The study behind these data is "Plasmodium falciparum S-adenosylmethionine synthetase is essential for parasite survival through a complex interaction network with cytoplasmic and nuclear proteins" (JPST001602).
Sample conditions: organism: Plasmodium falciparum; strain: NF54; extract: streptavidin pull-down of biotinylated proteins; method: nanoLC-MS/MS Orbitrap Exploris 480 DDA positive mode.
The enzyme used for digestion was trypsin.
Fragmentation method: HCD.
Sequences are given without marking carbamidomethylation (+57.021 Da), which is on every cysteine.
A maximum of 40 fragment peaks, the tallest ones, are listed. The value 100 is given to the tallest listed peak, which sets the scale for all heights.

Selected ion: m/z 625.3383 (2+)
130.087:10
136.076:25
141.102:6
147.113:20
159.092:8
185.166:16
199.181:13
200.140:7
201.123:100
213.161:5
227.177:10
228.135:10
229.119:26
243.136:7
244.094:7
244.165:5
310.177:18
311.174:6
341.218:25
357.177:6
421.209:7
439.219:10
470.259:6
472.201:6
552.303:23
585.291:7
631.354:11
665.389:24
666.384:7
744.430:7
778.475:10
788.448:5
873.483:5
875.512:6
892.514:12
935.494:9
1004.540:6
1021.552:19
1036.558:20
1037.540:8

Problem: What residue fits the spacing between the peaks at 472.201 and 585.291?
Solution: A residue mass of 113.084, that of leucine or isoleucine (L/I), matches the observed gap of 113.090.

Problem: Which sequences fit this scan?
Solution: DLENIILEYK (confidence 99%)

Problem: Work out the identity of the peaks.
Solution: 147.113 -> y(1), 310.177 -> y(2), 439.219 -> y(3), 552.303 -> y(4), 665.389 -> y(5), 778.475 -> y(6), 892.514 -> y(7), 1021.552 -> y(8), 229.119 -> b(2), 472.201 -> b(4), 585.291 -> b(5), 130.087 -> y(1)-NH3, 421.209 -> y(3)-H2O, 1004.540 -> y(8)-NH3, 201.123 -> a(2), 199.181 -> int. II-CO, 200.140 -> int. NI-CO, 227.177 -> int. II, 228.135 -> int. NI, 243.136 -> int. LE, 244.094 -> int. EN, 341.218 -> int. NII, 357.177 -> int. LEN, 470.259 -> int. LENI, 136.076 -> Y immonium

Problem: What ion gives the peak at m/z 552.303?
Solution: Ion y(4) is the peak at m/z 552.303: the last 4 residues (LEYK), charge 1+.

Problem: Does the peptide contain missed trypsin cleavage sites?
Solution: There are none.

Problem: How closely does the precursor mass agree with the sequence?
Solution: Error in ppm: +1.5 (calculated m/z 625.3374).